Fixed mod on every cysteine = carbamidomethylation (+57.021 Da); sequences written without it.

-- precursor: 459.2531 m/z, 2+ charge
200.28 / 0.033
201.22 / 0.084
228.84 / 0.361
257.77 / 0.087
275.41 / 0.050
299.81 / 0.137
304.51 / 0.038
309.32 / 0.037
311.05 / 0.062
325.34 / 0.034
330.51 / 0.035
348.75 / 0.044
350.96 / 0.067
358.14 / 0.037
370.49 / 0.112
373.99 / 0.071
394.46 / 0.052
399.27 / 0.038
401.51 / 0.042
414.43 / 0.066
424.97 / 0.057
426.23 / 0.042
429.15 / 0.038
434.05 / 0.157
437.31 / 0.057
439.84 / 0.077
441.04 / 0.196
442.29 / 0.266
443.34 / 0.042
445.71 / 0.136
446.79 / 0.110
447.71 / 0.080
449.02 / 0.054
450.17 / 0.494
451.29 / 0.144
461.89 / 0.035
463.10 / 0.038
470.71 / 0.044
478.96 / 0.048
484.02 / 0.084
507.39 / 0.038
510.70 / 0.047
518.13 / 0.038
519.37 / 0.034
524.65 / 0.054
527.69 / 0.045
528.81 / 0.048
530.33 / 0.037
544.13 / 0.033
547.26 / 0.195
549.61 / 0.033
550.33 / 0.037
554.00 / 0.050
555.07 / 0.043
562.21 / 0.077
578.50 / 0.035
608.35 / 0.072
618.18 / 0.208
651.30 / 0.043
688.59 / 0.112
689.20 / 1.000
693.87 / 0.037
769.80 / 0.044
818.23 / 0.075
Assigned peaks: b2 (228.84), b3 (299.81), y4 (434.05), precursor-H2O++ (450.17), b5 (484.02), y5 (547.26), y6 (618.18), y7 (689.20), y8 (818.23)
Interpretation: VEAALASEK
Match probability: 99%
Modified residues: none
Chemical formula: C39H68N10O15
Calculated monoisotopic mass: 916.4866 Da
Precursor error: +5.5 ppm
Backbone bonds with an ion: 5 of 8
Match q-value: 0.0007
Source protein: Small ribosomal subunit protein uS19 (rpsS, A0A2T5IP91)
Protein positions: 19-27
Residues whose order the peaks leave open: A6-K9

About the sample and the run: This one is from Trichococcus patagoniensis. Conditions of this sample: strain: DSM 18806T; material: cells; treatment: growth at 0 °C; extract: French press lysate, in-gel tryptic digest; fraction: gel slice d. Proteins were digested with trypsin. The peptide ions were fragmented by CID; the mass spectrometer was LTQ Orbitrap. MS2 resolution: low (0.5 m/z tolerance).